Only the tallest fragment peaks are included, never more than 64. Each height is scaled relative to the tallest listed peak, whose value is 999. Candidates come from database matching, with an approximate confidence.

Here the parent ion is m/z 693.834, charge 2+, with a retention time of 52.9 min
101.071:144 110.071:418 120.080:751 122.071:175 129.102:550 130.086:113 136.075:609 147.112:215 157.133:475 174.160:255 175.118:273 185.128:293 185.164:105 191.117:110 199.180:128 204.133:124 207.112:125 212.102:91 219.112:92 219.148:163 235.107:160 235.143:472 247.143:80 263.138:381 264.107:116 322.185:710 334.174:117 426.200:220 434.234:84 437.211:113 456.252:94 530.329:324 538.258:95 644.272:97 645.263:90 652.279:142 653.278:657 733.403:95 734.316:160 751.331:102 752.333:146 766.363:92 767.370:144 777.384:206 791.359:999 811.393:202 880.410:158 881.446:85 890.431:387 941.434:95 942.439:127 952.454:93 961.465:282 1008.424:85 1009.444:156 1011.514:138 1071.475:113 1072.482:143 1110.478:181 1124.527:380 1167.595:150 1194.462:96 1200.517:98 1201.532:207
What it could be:
* YVYAVGGNESATR [0.99]
Mods: none
Molecular formula: C60H91N17O21
Theoretical neutral mass: 1385.6575 Da
Share of listed intensity explained: 29%
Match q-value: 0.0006
From protein: Ribose ABC transporter, permease protein (VC_A0129, Q9KN36)
Protein positions: 210-222
Organism: Vibrio cholerae
Observed mass: 1385.653 Da
Stretches of unproven order: Y1-V2, G6-E9, S10-T12
Explained peaks:
| m/z | ion |
|---|---|
| 791.359 | y8 |
| 136.075 | immonium Y |
| 235.143 | a2 |
| 890.431 | y9 |
| 263.138 | b2 |
| 1124.527 | y11 |
| 961.465 | y10 |
| 175.118 | y1 |
| 426.200 | b3 |
| 334.174 | internal-VYA |
| 434.234 | y4 |

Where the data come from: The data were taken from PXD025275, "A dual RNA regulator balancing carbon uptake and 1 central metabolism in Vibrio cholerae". The biological material was derived from Vibrio cholerae O1 biovar El Tor str. N16961. The sample: material: cell lysate immunoprecipitate; genotype: wild type with empty vector control; treatment: anti-FLAG pull-down; medium: LB; time: mid-log phase. Protein cleavage by trypsin. These are HCD spectra acquired on Q Exactive Plus.